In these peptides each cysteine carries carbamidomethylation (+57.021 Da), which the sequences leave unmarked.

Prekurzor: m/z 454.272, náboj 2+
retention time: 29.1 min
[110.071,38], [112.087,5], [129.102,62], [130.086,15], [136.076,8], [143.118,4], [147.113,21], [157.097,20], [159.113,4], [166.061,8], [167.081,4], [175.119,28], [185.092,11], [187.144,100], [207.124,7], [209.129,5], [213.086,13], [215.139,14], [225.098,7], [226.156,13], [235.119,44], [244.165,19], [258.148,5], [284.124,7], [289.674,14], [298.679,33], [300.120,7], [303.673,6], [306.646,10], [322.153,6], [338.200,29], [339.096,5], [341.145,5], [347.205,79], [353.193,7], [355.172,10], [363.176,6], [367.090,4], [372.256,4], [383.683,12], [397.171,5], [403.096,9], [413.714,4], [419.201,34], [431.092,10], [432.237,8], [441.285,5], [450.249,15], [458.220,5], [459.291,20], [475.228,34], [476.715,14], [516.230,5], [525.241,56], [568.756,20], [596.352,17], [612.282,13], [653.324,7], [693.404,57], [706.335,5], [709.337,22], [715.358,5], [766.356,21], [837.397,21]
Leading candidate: TLPHSKPK
Probability correct: 99%
Close rivals: none close
PTMs: none; Chemical formula: C41H70N12O11; Intensity explained: 55%; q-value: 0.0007; Organism: Mus musculus
Marked peaks: {"110.071": "Imm-H", "129.102": "y1-18", "130.086": "y1-17", "147.113": "y1", "187.144": "a2", "207.124": "int(PH-28)", "215.139": "b2", "225.098": "int(HS)", "226.156": "y2-18", "235.119": "int(PH)", "244.165": "y2", "289.674": "y5-18^2", "298.679": "y5^2", "322.153": "int(PHS)", "338.200": "y6-18^2", "347.205": "y6^2", "353.193": "int(HSK)", "372.256": "y3", "441.285": "y4-18", "459.291": "y4", "596.352": "y5", "693.404": "y6"}

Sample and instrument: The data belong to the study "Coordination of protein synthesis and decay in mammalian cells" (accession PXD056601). The sample comes from Mus musculus. The digestion used trypsin. How were the spectra acquired? On Orbitrap Exploris 480, using HCD.